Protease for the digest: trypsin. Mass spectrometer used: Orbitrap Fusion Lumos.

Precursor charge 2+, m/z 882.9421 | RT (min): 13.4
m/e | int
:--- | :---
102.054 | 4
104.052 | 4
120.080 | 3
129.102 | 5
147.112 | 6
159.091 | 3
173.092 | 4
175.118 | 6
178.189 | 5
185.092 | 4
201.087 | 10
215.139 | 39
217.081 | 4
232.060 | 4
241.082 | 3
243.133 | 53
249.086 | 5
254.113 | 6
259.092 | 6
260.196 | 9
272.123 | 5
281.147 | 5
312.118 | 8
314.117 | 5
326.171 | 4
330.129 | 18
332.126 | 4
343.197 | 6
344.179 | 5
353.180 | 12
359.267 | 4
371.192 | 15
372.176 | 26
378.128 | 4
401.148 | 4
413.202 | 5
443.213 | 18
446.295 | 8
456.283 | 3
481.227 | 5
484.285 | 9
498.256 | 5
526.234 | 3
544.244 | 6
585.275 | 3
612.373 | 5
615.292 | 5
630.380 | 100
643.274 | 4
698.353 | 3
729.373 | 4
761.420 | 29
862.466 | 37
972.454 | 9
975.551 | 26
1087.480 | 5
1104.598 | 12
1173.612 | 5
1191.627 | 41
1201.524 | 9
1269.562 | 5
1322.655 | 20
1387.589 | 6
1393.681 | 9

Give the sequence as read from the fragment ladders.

The precursor, m/z 882.9421 with charge state 2+, has neutral mass 1763.870 Da.

y series, C-terminal residue first, counted from water plus a proton (19.018):
y1 147.112: +128.094 = K
y2 260.196: +113.084 = L/I
y3 359.267: +99.071 = V
y4 446.295: +87.028 = S
y6 630.380: +184.085 = a mass that would fit P + S
y7 761.420: +131.040 = M
y8 862.466: +101.046 = T
y9 975.551: +113.085 = L/I
y10 1104.598: +129.047 = E
y11 1191.627: +87.029 = S
y12 1322.655: +131.028 = M
The last y ion falls 442.22 short of MH+, which corresponds to residues not identified by this step

Starting from a proton (1.007), the b series reads from the N-terminus:
b2 243.133: +242.126 = a mass that would fit E + L/I, or K + N
b3 372.176: +129.043 = E
b4 443.213: +71.037 = A

Putting the steps together: (242.126 Da)EAMSELTM(184.085 Da)SVLK. This is not a full sequence. L stands for leucine or isoleucine, which have the same mass.

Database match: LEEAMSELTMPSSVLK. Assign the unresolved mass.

242.126 = LE (calculated 242.127)
184.085 = PS (calculated 184.085)
Peptide mass: 1763.869 Da (calculated).

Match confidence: very high, 99%
Peak identities: {"102.054": "imm E", "104.052": "imm M", "129.102": "y1-H2O", "147.112": "y1", "173.092": "int. EA-CO", "185.092": "int. PS", "201.087": "int. EA", "215.139": "a2", "217.081": "int. SE", "241.082": "int. EE-H2O", "243.133": "b2", "254.113": "int. PSS-H2O", "259.092": "int. EE", "260.196": "y2", "272.123": "int. PSS", "312.118": "int. EEA-H2O", "314.117": "int. EAM-H2O", "330.129": "int. EEA", "332.126": "int. EAM", "344.179": "a3", "359.267": "y3", "371.192": "int. PSSV", "372.176": "b3", "443.213": "b4", "446.295": "y4", "612.373": "y6-H2O", "630.380": "y6", "643.274": "b6-H2O", "761.420": "y7", "862.466": "y8", "975.551": "y9", "1104.598": "y10", "1173.612": "y11-H2O", "1191.627": "y11", "1322.655": "y12"}